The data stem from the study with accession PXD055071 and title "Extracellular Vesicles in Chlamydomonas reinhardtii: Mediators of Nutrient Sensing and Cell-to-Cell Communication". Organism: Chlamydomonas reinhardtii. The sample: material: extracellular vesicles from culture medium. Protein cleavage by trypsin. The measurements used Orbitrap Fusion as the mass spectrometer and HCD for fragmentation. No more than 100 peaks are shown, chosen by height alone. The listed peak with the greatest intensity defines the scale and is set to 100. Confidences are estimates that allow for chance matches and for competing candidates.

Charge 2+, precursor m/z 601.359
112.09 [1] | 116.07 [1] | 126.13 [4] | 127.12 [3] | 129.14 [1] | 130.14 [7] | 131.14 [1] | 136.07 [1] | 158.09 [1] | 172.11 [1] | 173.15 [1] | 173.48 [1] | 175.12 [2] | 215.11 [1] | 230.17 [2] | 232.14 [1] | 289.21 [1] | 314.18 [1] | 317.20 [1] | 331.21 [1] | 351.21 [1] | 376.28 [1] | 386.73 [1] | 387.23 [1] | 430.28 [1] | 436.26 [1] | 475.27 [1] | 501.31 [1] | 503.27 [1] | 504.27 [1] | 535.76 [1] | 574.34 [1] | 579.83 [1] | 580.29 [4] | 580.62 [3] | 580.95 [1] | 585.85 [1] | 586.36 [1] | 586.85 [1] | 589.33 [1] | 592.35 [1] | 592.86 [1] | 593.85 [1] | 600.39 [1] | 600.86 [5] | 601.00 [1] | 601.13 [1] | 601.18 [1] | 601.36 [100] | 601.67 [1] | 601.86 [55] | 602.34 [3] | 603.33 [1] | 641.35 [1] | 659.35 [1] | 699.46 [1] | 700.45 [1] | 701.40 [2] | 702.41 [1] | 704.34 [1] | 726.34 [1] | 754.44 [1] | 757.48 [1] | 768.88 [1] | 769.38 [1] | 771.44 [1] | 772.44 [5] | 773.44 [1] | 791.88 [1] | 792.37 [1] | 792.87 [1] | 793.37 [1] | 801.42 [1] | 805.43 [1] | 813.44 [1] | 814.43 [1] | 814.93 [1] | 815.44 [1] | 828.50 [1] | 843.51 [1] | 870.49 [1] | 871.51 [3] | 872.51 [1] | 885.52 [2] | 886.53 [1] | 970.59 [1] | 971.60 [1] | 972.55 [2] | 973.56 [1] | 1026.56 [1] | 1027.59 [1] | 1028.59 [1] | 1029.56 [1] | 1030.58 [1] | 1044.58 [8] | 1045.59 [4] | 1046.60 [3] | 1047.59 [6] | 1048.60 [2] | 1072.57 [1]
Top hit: (tmt)-SGEVVAVVGR
Match probability: 0.99
Alternative assignments: -
Theoretical neutral mass: 1200.7029 Da; Explained intensity: 77%; Backbone bonds with an ion: 8 of 9; Protein: Putative ABC transporter (CrMRP2, Q50JT7); Organism: Chlamydomonas reinhardtii; Order not shown by the fragments: none
Peak annotations:
175.12 y1
232.14 y2
331.21 y3
430.28 y4
501.31 y5
699.46 y7
828.50 y8
885.52 y9
317.20 b1
503.27 b3
701.40 b5
772.44 b6
871.51 b7
970.59 b8
158.09 y1-NH3
215.11 y2-NH3
314.18 y3-NH3
754.44 b6-H2O
289.21 a1
475.27 a3
843.51 a7
592.35 precursor-H2O++
601.36 precursor++
112.09 imm(R-NH3)
230.17 intact tag
126.13 reporter ion
127.12 reporter ion
129.14 reporter ion
130.14 reporter ion
131.14 reporter ion
504.27 b3 iso1
592.86 precursor-H2O++ iso1
601.86 precursor++ iso1
702.41 b5 iso1
773.44 b6 iso1
872.51 b7 iso1
886.53 y9 iso1
971.60 b8 iso1